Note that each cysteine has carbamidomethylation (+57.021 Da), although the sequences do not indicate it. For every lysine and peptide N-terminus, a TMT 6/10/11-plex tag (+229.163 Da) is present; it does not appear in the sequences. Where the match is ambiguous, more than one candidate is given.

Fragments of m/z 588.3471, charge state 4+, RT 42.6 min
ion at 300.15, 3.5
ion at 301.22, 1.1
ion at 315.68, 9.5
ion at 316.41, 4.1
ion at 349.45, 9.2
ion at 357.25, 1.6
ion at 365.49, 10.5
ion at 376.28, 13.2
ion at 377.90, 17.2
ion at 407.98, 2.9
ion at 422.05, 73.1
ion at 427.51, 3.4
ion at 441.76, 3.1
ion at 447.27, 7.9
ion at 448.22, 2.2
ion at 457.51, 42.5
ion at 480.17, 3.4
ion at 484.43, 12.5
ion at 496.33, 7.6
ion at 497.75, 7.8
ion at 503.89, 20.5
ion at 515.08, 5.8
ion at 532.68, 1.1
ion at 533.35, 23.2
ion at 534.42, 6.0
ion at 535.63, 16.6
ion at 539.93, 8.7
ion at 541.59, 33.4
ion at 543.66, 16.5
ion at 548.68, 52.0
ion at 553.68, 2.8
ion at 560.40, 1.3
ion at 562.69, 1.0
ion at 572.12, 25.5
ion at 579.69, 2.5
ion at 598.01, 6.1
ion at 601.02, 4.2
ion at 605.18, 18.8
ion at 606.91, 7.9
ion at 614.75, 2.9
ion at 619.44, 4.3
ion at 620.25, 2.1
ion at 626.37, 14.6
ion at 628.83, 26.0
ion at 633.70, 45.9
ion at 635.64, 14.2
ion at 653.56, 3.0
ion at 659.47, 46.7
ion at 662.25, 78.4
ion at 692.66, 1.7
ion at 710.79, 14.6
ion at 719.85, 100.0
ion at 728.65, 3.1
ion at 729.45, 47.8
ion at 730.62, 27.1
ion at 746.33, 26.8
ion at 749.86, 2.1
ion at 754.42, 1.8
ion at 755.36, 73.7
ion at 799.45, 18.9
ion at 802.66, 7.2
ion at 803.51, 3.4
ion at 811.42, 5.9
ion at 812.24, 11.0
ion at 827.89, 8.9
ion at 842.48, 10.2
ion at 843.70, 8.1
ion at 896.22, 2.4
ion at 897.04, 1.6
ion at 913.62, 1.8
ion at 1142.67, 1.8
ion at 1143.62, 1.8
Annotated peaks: y4(2+) 349.45; b5(2+) 365.49; y1 376.28; y5(2+) 377.90; y6(2+) 427.51; y11(3+) 441.76; y2 447.27; y2 iso1 448.22; b7(2+) 457.51; y7(2+) 484.43; y13(3+) 503.89; b3 533.35; y14(3+) 541.59; b9(2+) 543.66; y8(2+) 548.68; y3 560.40; b10(2+) 572.12; y9(2+) 605.18; b11-H2O(2+) 619.44; b11(2+) 628.83; y10(2+) 633.70; y11(2+) 662.25; y12(2+) 719.85; b5 729.45; b5 iso1 730.62; y13(2+) 755.36; y14(2+) 811.42; b15(2+) 827.89; b6 842.48; b16(2+) 896.22; b10 1142.67
What it could be:
1) FGVPVIADGGIQNVGHIAK [0.99]
PTMs: only the fixed ones
Theoretical neutral mass: 2349.3574 Da
Precursor error: +0.8 ppm
Explained intensity: 67%
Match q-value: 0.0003
From protein: Inosine-5'-monophosphate dehydrogenase 2 (IMPDH2, P12268)
Location: 357-375
Neutral mass: 2349.359 Da
Order not fixed by the main ion series: F1-V3, P4-V5

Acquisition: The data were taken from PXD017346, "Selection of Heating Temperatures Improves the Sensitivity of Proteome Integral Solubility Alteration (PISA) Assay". Origin (species): Homo sapiens. The sample: material: cell line lysate. Digestion protease: trypsin. How were the spectra acquired? On Orbitrap Fusion, using CID. Fragments were measured at unit resolution, so match them within 0.5 m/z.